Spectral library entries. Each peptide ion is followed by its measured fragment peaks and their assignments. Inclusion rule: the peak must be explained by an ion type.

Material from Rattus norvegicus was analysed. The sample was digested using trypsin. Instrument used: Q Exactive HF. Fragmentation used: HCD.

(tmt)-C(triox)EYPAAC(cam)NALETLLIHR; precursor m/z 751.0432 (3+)
• [110.072, 15] "imm H"
• [133.043, 36] "imm C(cam)"
• [136.076, 42] "imm Y"
• [169.098, 8] "internal PA"
• [175.119, 31] "y(1)"
• [186.088, 8] "internal NA"
• [230.171, 43] "cleaved tag"
• [275.081, 22] "internal C(cam)N"
• [312.179, 31] "y(2)"
• [346.119, 20] "internal AC(cam)N"
• [381.165, 31] "b(1)"
• [408.234, 9] "y(3)-17"
• [425.263, 24] "y(3)"
• [510.208, 100] "b(2)"
• [538.348, 31] "y(4)"
• [585.246, 34] "internal PAAC(cam)NA"
• [645.276, 84] "a(3)"
• [651.436, 19] "y(5)"
• [673.272, 88] "b(3)"
• [789.927, 13] "y(14)^2+"
• [841.358, 29] "b(5)"
• [863.514, 11] "y(7)-18"
• [881.522, 75] "y(7)"
• [912.403, 13] "b(6)"
• [994.613, 49] "y(8)"
• [1065.645, 20] "y(9)"
• [1179.688, 16] "y(10)"
How sure: fairly confident

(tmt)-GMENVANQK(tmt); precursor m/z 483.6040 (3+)
• [230.171, 54] "cleaved tag"
• [376.276, 53] "y(1)"
• [418.233, 19] "b(2)"
• [487.309, 42] "y(2)-17"
• [504.335, 46] "y(2)"
• [547.275, 26] "b(3)"
• [601.349, 14] "y(3)-17"
• [618.378, 37] "y(3)"
• [661.319, 100] "b(4)"
• [672.390, 11] "y(4)-17"
• [689.417, 13] "y(4)"
• [732.391, 9] "a(5)"
• [760.387, 18] "b(5)"
• [831.421, 6] "b(6)"
How sure: confident